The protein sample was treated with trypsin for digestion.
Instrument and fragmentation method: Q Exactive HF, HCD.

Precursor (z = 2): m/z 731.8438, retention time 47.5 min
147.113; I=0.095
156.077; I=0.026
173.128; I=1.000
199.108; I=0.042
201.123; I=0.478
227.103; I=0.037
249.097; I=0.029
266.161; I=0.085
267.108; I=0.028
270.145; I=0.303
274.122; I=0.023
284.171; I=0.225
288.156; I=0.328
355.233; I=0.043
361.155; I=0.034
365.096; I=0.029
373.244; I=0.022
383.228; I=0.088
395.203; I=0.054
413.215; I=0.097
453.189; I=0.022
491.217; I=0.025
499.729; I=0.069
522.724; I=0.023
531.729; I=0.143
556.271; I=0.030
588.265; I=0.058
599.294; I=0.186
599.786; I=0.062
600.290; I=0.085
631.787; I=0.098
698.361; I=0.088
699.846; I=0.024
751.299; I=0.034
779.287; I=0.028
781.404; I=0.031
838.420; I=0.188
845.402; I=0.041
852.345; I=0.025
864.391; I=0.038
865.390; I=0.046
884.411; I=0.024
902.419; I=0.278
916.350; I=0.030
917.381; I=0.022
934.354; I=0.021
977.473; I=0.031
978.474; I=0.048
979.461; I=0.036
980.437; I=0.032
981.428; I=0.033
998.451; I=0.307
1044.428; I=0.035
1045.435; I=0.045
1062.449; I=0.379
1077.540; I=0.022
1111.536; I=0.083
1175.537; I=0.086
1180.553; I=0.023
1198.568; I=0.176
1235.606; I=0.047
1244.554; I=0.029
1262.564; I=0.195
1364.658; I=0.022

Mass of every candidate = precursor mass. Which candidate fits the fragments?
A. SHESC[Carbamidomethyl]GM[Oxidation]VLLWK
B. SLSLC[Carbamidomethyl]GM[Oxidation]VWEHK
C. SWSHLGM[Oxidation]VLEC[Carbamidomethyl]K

Option B. Ion types: b and y; matched: 1 for A, 16 for B and 3 for C.

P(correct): 99%
Peaks accounted for: 147.113 y1, 284.171 y2, 413.215 y3, 599.294 y4, 698.361 y5, 845.402 y6, 902.419 y7, 1062.449 y8, 531.729 y8++, 1175.537 y9, 588.265 y9++, 1262.564 y10, 631.787 y10++, 201.123 b2, 288.156 b3, 864.391 b8, 266.161 y2-H2O, 395.203 y3-H2O, 781.404 y6-CH4SO, 838.420 y7-CH4SO, 884.411 y7-H2O, 998.451 y8-CH4SO, 499.729 y8-CH4SO++, 522.724 y8-H2O++, 1111.536 y9-CH4SO, 556.271 y9-CH4SO++, 1198.568 y10-CH4SO, 1244.554 y10-H2O, 599.786 y10-CH4SO++, 270.145 b3-H2O, 383.228 b4-H2O, 173.128 a2, 699.846 precursor-CH4SO++, 249.097 int. EH-H2O, 267.108 int. EH, 274.122 int. LC[Carbamidomethyl], 361.155 int. SLC[Carbamidomethyl], 365.096 int. C[Carbamidomethyl]GM[Oxidation], 453.189 int. WEH, 600.290 y10-CH4SO++ isotope